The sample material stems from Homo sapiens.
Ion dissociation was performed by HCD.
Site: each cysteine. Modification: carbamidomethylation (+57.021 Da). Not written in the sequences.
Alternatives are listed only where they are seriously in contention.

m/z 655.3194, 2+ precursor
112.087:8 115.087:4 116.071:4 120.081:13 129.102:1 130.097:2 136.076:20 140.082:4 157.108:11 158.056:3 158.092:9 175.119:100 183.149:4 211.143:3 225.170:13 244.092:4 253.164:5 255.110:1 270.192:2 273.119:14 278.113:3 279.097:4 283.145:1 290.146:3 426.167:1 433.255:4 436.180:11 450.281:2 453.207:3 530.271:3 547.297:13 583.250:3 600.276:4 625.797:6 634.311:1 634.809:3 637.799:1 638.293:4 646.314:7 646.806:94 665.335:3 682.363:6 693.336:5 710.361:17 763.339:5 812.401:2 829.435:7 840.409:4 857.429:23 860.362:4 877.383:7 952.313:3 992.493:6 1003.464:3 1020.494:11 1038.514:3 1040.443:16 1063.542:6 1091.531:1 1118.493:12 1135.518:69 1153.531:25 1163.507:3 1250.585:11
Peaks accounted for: 175.119 is y1, 290.146 is y2, 453.207 is y3, 600.276 is y4, 763.339 is y5, 877.383 is y6, 1040.443 is y7, 1153.531 is y8, 270.192 is b2, 433.255 is b3, 547.297 is b4, 710.361 is b5, 857.429 is b6, 1020.494 is b7, 1135.518 is b8, 157.108 is y1-H2O, 158.092 is y1-NH3, 273.119 is y2-NH3, 436.180 is y3-NH3, 583.250 is y4-NH3, 860.362 is y6-NH3, 253.164 is b2-NH3, 530.271 is b4-NH3, 693.336 is b5-NH3, 840.409 is b6-NH3, 1003.464 is b7-NH3, 1118.493 is b8-NH3, 682.363 is a5, 829.435 is a6, 992.493 is a7, 646.314 is precursor-H2O^2+, 646.806 is precursor-NH3^2+, 278.113 is internal YN, 279.097 is internal YD, 426.167 is internal FYD, 112.087 is Imm-R-NH3, 120.081 is Imm-F, 136.076 is Imm-Y
Best match: RLYNYFYDR
Estimated confidence: high, 99%
Close rivals: n/a
Mods: none; Error: -0.7 ppm; Explained intensity: 85%; Bond coverage: 8 of 8; Source protein: Aurora kinase B (AURKB, Q96GD4); Position in protein: 139-147; Species: Homo sapiens; Observed mass: 1308.624 Da; Order taken from the database: none